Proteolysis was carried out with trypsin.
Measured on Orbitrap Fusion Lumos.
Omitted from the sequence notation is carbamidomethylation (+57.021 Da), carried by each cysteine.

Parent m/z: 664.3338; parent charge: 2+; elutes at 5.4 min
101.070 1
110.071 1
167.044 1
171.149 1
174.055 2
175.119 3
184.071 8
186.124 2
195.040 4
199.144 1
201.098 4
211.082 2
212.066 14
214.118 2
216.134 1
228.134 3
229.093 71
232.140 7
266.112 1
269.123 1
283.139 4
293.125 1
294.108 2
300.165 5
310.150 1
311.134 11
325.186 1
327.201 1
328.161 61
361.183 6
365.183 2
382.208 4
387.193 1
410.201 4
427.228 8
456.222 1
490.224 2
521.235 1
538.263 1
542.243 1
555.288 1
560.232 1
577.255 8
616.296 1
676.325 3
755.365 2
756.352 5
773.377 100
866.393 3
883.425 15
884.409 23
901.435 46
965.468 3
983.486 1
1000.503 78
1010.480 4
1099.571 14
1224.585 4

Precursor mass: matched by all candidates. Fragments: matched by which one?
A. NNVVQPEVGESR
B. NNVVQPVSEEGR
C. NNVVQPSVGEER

Pick B, NNVVQPVSEEGR. Counting the matched b and y ions gives 11 for A, 15 for B and 12 for C.

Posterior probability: 0.99
Fragment matches:
m/z 101.070: imm Q
m/z 171.149: VV-CO internal
m/z 175.119: y1
m/z 186.124: NV-CO internal
m/z 199.144: VV internal
m/z 201.098: a2
m/z 211.082: b2-H2O
m/z 212.066: b2-NH3
m/z 214.118: NV internal
m/z 228.134: VQ internal
m/z 229.093: b2
m/z 232.140: y2
m/z 300.165: a3
m/z 310.150: b3-H2O
m/z 311.134: b3-NH3
m/z 325.186: VQP internal
m/z 327.201: VVQ internal
m/z 328.161: b3
m/z 361.183: y3
m/z 387.193: y7++
m/z 410.201: b4-NH3
m/z 427.228: b4
m/z 490.224: y4
m/z 538.263: b5-NH3
m/z 542.243: PVSEE internal
m/z 555.288: b5
m/z 560.232: y5-NH3
m/z 577.255: y5
m/z 676.325: y6
m/z 755.365: y7-H2O
m/z 756.352: y7-NH3
m/z 773.377: y7
m/z 883.425: y8-H2O
m/z 884.409: y8-NH3
m/z 901.435: y8
m/z 983.486: y9-NH3
m/z 1000.503: y9
m/z 1099.571: y10